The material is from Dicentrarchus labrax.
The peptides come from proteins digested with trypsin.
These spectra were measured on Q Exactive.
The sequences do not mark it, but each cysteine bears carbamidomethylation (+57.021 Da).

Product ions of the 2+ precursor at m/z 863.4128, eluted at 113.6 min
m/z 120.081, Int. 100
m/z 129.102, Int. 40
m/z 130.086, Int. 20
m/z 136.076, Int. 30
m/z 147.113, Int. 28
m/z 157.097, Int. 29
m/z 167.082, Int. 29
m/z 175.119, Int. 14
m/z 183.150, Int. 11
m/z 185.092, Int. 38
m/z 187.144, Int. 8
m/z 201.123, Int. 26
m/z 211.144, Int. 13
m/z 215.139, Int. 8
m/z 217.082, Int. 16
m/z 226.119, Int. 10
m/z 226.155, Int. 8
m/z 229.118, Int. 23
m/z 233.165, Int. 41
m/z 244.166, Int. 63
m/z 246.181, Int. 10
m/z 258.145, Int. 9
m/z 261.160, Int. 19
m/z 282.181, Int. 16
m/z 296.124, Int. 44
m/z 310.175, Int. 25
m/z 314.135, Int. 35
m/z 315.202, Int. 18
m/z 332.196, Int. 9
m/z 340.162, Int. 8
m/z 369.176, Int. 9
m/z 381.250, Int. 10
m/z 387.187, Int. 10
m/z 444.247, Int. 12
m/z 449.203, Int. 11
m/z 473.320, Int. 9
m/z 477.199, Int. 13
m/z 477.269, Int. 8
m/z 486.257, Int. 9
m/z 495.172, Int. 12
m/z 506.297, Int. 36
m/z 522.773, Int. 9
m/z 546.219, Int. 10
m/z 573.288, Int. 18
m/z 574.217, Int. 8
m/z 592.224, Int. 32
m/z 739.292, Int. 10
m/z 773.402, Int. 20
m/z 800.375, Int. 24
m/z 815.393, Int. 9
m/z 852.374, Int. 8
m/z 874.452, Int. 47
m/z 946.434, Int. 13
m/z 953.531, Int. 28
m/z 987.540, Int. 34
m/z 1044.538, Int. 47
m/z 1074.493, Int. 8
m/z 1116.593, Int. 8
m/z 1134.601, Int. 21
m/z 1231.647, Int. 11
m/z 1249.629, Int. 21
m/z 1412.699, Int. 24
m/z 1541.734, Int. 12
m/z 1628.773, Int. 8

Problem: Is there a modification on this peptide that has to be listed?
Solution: No reportable modification.

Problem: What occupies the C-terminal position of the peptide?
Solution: The residue is lysine (K).

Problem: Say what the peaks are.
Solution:
147.113  y1 +K
244.166  y2 +P
315.202  y3 +A
444.247  y4 +E
573.288  y5 +E
773.402  y7 +TV
874.452  y8 +T
987.540  y9 +L
1134.601  y10 +F
1249.629  y11 +D
1412.699  y12 +Y
1541.734  y13 +E
1628.773  y14 +S
185.092  b2 +PS
314.135  b3 +E
477.199  b4 +Y
592.224  b5 +D
739.292  b6 +F
852.374  b7 +L
129.102  y1-H2O
130.086  y1-NH3
226.155  y2-H2O
1116.593  y10-H2O
167.082  b2-H2O
296.124  b3-H2O
574.217  b5-H2O
157.097  a2
449.203  a4
187.144  int. LT-CO
201.123  int. TV
215.139  int. LT
217.082  int. SE
229.118  int. VE
233.165  int. FL-CO
261.160  int. FL
495.172  int. SEYD
120.081  Imm-F
136.076  Imm-Y

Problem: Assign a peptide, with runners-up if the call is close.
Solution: PSEYDFLTTVEEAPK
Confidence: 0.99

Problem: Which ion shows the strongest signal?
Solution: It is Imm-F at m/z 120.081: the immonium ion of phenylalanine.